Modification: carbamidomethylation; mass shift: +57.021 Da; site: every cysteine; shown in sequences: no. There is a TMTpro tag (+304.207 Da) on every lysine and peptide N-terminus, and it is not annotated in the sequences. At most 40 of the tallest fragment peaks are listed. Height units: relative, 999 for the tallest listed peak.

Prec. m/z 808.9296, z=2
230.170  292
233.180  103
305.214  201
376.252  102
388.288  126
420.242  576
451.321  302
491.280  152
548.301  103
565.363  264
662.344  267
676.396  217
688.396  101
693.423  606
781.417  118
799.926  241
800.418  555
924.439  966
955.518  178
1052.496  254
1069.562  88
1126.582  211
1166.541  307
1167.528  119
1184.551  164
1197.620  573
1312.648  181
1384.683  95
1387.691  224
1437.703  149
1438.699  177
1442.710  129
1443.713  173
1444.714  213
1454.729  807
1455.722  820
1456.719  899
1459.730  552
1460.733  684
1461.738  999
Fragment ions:
| m/z | ion |
|---|---|
| 451.321 | y1 +K |
| 565.363 | y2 +N |
| 693.423 | y3 +Q |
| 955.518 | y5 +FD |
| 1069.562 | y6 +N |
| 1126.582 | y7 +G |
| 1197.620 | y8 +A |
| 420.242 | b1 +D |
| 491.280 | b2 +A |
| 548.301 | b3 +G |
| 662.344 | b4 +N |
| 924.439 | b6 +FD |
| 1052.496 | b7 +Q |
| 1166.541 | b8 +N |
| 676.396 | y3-17 |
| 799.926 | precursor-18^2 |
| 800.418 | precursor-17^2 |
| 305.214 | whole tag |
Rank 1: DAGNFDQNK [almost certain]
Formula: C57[13C]14H111N15[15N]4O23
Error: -0.3 ppm
Share of listed intensity explained: 46%
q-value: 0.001
Neutral mass: 1615.845 Da
Residues whose order the peaks leave open: F5-D6

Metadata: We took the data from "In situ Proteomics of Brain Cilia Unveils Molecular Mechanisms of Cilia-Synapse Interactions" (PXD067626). This sample is of Mus musculus origin. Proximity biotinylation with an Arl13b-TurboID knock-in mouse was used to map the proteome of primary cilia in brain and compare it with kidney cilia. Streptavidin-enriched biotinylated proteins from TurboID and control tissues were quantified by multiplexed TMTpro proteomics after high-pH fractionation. The sample: extract: streptavidin-enriched biotinylated proteins; fraction: fraction 4. Protease used: trypsin. These are HCD spectra.